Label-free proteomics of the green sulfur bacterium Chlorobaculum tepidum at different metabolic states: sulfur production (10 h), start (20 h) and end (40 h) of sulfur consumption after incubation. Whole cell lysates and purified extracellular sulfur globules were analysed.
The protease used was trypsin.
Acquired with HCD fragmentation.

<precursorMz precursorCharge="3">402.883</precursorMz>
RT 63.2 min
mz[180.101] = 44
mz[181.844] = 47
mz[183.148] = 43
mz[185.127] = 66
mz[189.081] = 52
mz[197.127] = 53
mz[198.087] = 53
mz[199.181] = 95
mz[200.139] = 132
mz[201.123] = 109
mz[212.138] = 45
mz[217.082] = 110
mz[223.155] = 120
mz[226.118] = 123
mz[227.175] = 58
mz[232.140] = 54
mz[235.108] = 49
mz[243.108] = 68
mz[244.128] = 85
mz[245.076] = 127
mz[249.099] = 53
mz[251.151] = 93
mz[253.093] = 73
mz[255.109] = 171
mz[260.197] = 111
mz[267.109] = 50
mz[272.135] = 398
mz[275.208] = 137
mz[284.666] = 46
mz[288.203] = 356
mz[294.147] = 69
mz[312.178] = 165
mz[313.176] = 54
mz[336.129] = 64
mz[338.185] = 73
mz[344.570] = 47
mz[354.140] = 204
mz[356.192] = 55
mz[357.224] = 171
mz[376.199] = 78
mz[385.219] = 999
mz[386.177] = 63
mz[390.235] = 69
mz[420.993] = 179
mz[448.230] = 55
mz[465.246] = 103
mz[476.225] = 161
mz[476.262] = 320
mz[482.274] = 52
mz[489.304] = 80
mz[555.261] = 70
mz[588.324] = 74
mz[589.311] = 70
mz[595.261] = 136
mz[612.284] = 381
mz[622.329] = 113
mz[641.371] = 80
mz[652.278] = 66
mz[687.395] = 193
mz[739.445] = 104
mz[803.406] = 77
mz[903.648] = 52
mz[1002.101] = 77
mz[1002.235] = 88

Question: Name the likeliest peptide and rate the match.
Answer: DRIPIGNEHR
Conf.: 99%

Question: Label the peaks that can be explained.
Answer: 312.178: y2, 555.261: y4, 612.284: y5, 272.135: b2, 385.219: b3, 482.274: b4, 448.230: b8++, 595.261: y5-NH3, 255.109: b2-NH3, 465.246: b4-NH3, 357.224: a3

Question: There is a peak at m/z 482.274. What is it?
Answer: m/z 482.274 = b4; the first 4 residues (DRIP), charge 1+.

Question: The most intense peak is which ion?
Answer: Identity of m/z 385.219: b3 - the first 3 residues (DRI), charge 1+.

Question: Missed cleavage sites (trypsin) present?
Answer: The number of missed sites is 1: after R2.

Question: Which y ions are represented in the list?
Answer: y2, y4 and y5.